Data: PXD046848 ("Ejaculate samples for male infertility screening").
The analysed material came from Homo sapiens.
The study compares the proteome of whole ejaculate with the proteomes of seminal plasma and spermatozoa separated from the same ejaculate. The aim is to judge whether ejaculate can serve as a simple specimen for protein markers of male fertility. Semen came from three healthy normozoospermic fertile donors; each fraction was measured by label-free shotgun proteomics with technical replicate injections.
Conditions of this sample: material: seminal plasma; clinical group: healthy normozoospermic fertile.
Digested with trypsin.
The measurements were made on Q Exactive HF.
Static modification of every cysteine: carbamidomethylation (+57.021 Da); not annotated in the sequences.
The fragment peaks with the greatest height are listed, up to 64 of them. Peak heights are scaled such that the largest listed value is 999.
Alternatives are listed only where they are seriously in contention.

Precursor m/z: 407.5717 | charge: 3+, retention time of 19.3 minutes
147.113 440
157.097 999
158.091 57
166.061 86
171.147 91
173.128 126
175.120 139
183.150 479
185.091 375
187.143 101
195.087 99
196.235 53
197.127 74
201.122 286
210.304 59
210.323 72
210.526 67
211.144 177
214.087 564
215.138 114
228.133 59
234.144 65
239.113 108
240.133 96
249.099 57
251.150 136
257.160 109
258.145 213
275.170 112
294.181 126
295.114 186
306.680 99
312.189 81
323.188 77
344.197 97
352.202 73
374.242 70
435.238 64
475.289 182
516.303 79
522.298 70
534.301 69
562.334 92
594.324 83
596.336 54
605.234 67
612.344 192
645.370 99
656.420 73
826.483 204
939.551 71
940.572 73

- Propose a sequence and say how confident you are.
  PSPLTLHTVQK (high, 99%)

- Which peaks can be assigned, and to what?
  y1: 147.113
a2: 157.097
int TV-CO: 173.128
int PL-CO: 183.150
b2: 185.091
int LT-CO: 187.143
int TV: 201.122
int PL: 211.144
int LT: 215.138
int VQ: 228.133
int HT: 239.113
int LH: 251.150
y2-H2O: 257.160
y2-NH3: 258.145
y2: 275.170
y5 2+: 306.680
y3: 374.242
y4: 475.289
y10 2+: 562.334
y5-H2O: 594.324
y5: 612.344
y7: 826.483
y8: 939.551